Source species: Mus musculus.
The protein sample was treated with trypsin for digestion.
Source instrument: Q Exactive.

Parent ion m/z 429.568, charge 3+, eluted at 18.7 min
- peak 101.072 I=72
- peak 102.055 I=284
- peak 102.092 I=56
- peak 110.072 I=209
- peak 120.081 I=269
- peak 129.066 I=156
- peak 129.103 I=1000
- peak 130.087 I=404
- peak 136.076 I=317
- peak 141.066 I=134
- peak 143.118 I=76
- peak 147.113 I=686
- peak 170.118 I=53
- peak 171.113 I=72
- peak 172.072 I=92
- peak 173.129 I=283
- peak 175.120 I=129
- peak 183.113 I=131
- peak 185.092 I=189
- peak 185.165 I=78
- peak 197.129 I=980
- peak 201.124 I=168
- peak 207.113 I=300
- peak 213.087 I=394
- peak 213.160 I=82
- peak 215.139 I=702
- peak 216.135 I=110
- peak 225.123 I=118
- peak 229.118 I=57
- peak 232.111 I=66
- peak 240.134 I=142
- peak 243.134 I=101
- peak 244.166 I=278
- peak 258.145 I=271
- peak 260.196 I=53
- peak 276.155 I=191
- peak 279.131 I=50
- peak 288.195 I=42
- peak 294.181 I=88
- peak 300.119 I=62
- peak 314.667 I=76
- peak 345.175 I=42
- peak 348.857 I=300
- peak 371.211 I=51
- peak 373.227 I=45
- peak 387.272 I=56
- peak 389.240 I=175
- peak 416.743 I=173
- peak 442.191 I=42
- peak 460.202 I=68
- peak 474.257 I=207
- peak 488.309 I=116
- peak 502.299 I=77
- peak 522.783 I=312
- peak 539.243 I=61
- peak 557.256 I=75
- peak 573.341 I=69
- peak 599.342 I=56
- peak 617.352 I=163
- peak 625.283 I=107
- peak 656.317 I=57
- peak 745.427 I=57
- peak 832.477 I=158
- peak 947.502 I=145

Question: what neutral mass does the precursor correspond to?
A neutral mass of 1285.682 Da follows from (m/z − 1.00728) × 3.

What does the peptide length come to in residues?
11 residues in total.

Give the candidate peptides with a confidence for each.
ELPDSKEVLEK 99%

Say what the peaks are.
  129.103 y1-H2O
  215.139 a2
  147.113 y1
  130.087 y1-NH3
  522.783 y9++
  348.857 y9+++
  102.055 a1
  258.145 y2-H2O
  474.257 y8++
  276.155 y2
  389.240 y3
  416.743 y7++
  617.352 y5
  832.477 y7
  947.502 y8
  225.123 b2-H2O
  488.309 y4
  243.134 b2
  557.256 int PDSKE
  460.202 int DSKE
  300.119 int PDS
  599.342 y5-H2O
  373.227 y6++
  345.175 int SKE